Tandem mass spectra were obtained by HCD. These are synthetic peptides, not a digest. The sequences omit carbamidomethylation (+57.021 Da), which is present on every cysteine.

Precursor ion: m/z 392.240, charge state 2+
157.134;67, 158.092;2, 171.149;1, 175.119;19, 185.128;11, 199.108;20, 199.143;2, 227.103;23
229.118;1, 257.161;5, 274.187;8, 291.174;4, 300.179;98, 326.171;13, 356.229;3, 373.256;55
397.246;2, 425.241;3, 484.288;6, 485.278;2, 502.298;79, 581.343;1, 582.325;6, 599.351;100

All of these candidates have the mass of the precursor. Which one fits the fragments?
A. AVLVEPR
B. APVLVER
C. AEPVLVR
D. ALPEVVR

Best fit: D
b and y ions matched to peaks: 1 for A, 1 for B, 2 for C and 7 for D.

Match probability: 0.99
Ion assignments:
  157.134 a2
  158.092 y1-NH3
  171.149 internal-VV-CO
  175.119 y1
  185.128 b2
  199.108 internal-PE-CO
  199.143 internal-VV
  227.103 internal-PE
  229.118 internal-EV
  257.161 y2-NH3
  274.187 y2
  291.174 y5-H2O(2+)
  300.179 y5(2+)
  326.171 internal-PEV
  356.229 y3-NH3
  373.256 y3
  425.241 internal-PEVV
  484.288 y4-H2O
  502.298 y4
  581.343 y5-H2O
  582.325 y5-NH3
  599.351 y5